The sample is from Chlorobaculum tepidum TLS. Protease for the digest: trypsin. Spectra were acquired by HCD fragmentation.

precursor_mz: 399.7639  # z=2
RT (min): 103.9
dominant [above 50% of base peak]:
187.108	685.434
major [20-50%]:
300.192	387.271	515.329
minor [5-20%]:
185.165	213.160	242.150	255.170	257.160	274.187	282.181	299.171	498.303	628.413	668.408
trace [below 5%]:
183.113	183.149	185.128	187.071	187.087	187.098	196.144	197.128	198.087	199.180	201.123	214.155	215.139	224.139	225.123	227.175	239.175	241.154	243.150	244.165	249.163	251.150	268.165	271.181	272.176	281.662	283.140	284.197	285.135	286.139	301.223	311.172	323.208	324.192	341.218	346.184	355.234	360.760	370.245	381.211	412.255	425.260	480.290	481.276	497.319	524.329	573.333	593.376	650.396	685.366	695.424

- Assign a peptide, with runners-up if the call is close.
  LGLQLVR (prob. 99%)

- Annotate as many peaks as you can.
  274.187 -> y2 | 387.271 -> y3 | 515.329 -> y4 | 628.413 -> y5 | 685.434 -> y6 | 284.197 -> b3 | 412.255 -> b4 | 257.160 -> y2-NH3 | 370.245 -> y3-NH3 | 497.319 -> y4-H2O | 498.303 -> y4-NH3 | 668.408 -> y6-NH3 | 185.165 -> int LV-CO | 213.160 -> int LV | 214.155 -> int LQ-CO | 242.150 -> int LQ | 299.171 -> int GLQ | 341.218 -> int QLV | 355.234 -> int LQL

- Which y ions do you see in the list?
  y2, y3, y4, y5 and y6.